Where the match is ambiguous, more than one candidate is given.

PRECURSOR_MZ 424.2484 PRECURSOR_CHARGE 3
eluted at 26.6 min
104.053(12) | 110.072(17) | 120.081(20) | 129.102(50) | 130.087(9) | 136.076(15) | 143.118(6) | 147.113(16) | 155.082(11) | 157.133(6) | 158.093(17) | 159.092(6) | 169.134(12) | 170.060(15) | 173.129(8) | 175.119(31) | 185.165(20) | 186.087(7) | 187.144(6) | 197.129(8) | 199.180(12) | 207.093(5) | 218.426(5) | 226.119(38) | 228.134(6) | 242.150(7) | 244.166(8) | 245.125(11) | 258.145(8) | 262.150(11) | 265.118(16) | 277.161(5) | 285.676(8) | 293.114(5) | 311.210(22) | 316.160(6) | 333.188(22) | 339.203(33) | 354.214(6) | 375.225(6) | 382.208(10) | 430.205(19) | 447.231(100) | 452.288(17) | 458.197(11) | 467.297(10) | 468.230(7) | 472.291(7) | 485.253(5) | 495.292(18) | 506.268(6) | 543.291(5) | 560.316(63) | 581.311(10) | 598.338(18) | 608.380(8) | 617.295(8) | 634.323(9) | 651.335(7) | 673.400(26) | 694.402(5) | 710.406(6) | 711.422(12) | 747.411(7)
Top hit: MKPGAILINASR
Posterior probability: 0.95
Could also be: KMPGAILINASR - 0.05
Mods: none
Calculated mass: 1269.7227 Da
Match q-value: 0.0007
Order taken from the database: M1-A5
Peak annotations for the leading candidate: y1 +R = 175.119, y2 +S = 262.150, y3 +A = 333.188, y4 +N = 447.231, y5 +I = 560.316, y6 +L = 673.400, b5 = 485.253, b6 +I = 598.338, b7 +L = 711.422, y1-NH3 = 158.093, y2-NH3 = 245.125, y3-NH3 = 316.160, y4-NH3 = 430.205, y5-NH3 = 543.291, b5-NH3 = 468.230, b6-NH3 = 581.311, b7-NH3 = 694.402, int. PG = 155.082, int. NA = 186.087, int. PGA = 226.119, int. IN = 228.134, int. GAI = 242.150, int. PGAI = 339.203, int. KPGA = 354.214, int. PGAIL = 452.288, M immonium = 104.053

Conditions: Proteolysis was carried out with trypsin. The mass spectrometer used for acquisition was Q Exactive.